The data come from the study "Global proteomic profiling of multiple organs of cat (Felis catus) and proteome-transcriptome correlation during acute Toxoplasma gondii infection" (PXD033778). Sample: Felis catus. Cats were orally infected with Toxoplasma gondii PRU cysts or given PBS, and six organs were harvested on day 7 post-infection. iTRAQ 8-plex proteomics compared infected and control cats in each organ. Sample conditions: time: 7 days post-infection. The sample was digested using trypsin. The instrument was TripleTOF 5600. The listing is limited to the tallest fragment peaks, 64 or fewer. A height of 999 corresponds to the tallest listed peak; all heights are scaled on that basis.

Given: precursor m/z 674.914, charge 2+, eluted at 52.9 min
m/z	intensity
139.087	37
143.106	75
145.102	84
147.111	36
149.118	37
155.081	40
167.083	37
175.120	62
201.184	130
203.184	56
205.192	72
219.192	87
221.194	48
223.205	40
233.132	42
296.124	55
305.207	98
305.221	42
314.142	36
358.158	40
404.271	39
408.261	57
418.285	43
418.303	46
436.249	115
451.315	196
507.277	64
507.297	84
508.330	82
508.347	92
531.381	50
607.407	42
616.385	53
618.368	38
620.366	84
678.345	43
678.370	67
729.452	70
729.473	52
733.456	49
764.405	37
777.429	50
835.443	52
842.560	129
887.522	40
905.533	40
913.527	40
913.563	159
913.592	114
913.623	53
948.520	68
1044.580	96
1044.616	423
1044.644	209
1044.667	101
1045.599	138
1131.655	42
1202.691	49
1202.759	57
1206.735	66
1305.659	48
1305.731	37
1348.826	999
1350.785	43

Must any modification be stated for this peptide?
Affirmative: an iTRAQ 8-plex tag on the N-terminus.

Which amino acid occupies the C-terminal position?
Arginine, R.

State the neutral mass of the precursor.
Multiplying (m/z − 1.00728) by 2 gives a neutral mass of 1347.813 Da.

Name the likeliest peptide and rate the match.
1. (itraq8)-MALLATVLGR (firm)

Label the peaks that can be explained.
1348.826 -> prec | 842.560 -> y8 | 436.249 -> b1 | 913.592 -> y9 | 507.297 -> b2 | 620.366 -> b3 | 729.452 -> y7 | 175.120 -> y1 | 408.261 -> a1 | 616.385 -> y6 | 733.456 -> b4 | 905.533 -> b6 | 887.522 -> b6-H2O